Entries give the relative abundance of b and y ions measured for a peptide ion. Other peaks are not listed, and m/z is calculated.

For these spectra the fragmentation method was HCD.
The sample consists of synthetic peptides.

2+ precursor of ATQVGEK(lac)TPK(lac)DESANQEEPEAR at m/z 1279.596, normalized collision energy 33
{246.156, 192} "y2",{301.151, 207} "b3"
{472.251, 480} "y4",{601.294, 165} "y5"
{858.395, 113} "y7",{972.438, 129} "y8"
{1043.475, 114} "y9",{1130.507, 192} "y10"
{1259.550, 153} "y11",{1374.577, 122} "y12"
{1574.693, 99} "y13",{1671.746, 1000} "y14"
{1772.793, 209} "y15"

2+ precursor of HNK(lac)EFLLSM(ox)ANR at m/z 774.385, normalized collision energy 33
{175.119, 178} "y1",{252.109, 1000} "b2"
{289.162, 40} "y2",{360.199, 82} "y3"
{452.225, 241} "b3",{507.234, 48} "y4"
{581.268, 288} "b4",{594.266, 239} "y5"
{707.350, 227} "y6",{728.336, 179} "b5"
{820.435, 199} "y7",{841.420, 190} "b6"
{954.504, 138} "b7",{967.503, 277} "y8"
{1041.536, 40} "b8",{1096.546, 300} "y9"
{1296.662, 353} "y10",{1410.705, 337} "y11"

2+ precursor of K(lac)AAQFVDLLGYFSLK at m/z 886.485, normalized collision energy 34
{147.113, 440} "y1",{260.197, 153} "y2"
{272.160, 718} "b2",{343.198, 1000} "b3"
{347.229, 295} "y3",{471.256, 162} "b4"
{494.297, 353} "y4",{657.361, 211} "y5"
{714.382, 519} "y6",{715.390, 219} "y12++"
{827.466, 305} "y7",{940.550, 214} "y8"
{1055.577, 381} "y9",{1154.646, 341} "y10"
{1301.714, 240} "y11",{1500.810, 181} "y13"

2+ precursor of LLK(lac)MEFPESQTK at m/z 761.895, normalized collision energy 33
{147.113, 201} "y1",{227.175, 239} "b2"
{248.160, 91} "y2",{376.219, 54} "y3"
{427.292, 526} "b3",{463.251, 354} "y4"
{574.289, 69} "b9++",{592.294, 42} "y5"
{648.811, 60} "y10++",{689.346, 1000} "y6"
{705.353, 47} "y11++",{836.415, 493} "y7"
{965.457, 412} "y8",{1096.498, 597} "y9"
{1296.614, 239} "y10",{1409.698, 62} "y11"

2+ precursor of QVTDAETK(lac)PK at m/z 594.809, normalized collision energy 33
{147.113, 174} "y1",{228.134, 162} "b2"
{244.166, 671} "y2",{329.182, 110} "b3"
{444.209, 23} "b4",{444.282, 187} "y3"
{545.329, 308} "y4",{674.372, 323} "y5"
{745.409, 461} "y6",{860.436, 374} "y7"
{961.484, 1000} "y8",{1060.552, 76} "y9"

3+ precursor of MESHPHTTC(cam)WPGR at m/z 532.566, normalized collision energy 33
{175.119, 1000} "y1",{232.140, 104} "y2"
{258.140, 104} "y4++",{261.090, 95} "b2"
{329.193, 401} "y3",{515.273, 117} "y4"
{556.259, 643} "y9++",{675.303, 228} "y5"
{732.826, 150} "y12++",{776.351, 281} "y6"
{877.398, 418} "y7",{1111.510, 509} "y9"

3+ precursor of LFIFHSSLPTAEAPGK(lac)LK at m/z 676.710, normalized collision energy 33
{147.113, 63} "y1",{260.197, 47} "y2"
{261.160, 174} "b2",{307.697, 243} "y5++"
{343.216, 21} "y6++",{374.244, 41} "b3"
{460.313, 57} "y3",{517.334, 133} "y4"
{521.790, 21} "b9++",{542.306, 82} "y10++"
{614.387, 1000} "y5",{658.371, 74} "b5"
{685.424, 269} "y6",{745.403, 89} "b6"
{814.467, 107} "y7",{832.435, 139} "b7"
{884.486, 16} "y16++",{885.504, 176} "y8"
{945.519, 253} "b8",{986.552, 124} "y9"
{1083.604, 67} "y10",{1143.620, 19} "b10"
{1214.657, 25} "b11",{1343.699, 18} "b12"
{1414.737, 15} "b13"

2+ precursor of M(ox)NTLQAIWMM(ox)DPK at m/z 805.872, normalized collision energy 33
{147.113, 779} "y1",{244.166, 1000} "y2"
{262.086, 889} "b2",{359.193, 190} "y3"
{363.133, 489} "b3",{506.228, 164} "y4"
{637.268, 216} "y5",{823.348, 328} "y6"
{936.432, 158} "y7",{1007.469, 436} "y8"
{1135.527, 262} "y9",{1248.612, 200} "y10"
{1349.659, 140} "y11"

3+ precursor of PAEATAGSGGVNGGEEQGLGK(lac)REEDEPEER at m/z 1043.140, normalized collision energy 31
{169.097, 225} "b2",{175.119, 1000} "y1"
{298.140, 173} "b3",{304.162, 284} "y2"
{369.177, 776} "b4",{470.225, 385} "b5"
{530.257, 327} "y4",{541.262, 572} "b6"
{594.760, 95} "y9++",{659.299, 416} "y5"
{685.315, 142} "b8",{808.382, 31} "y13++"
{872.411, 127} "y14++",{898.427, 50} "b11"
{1001.453, 487} "y16++",{1012.469, 167} "b12"
{1058.475, 125} "y18++",{1115.496, 201} "y19++"
{1193.541, 179} "y21++",{1222.052, 199} "y22++"
{1265.568, 102} "y23++",{1294.079, 699} "y24++"
{1329.597, 878} "y25++",{1380.121, 766} "y26++"
{1477.150, 106} "b29++",{1480.161, 400} "y28++"

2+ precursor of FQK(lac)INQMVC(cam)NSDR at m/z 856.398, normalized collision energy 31
{175.119, 342} "y1",{276.134, 360} "b2"
{290.146, 90} "y2",{377.178, 121} "y3"
{416.222, 11} "b6++",{476.250, 1000} "b3"
{491.221, 137} "y4",{589.334, 89} "b4"
{618.777, 15} "y10++",{703.377, 22} "b5"
{711.829, 11} "b11++",{718.835, 9} "y11++"
{750.320, 19} "y6",{782.864, 38} "y12++"
{831.436, 16} "b6",{962.476, 17} "b7"
{1061.545, 25} "b8",{1236.546, 12} "y10"
{1436.662, 4} "y11"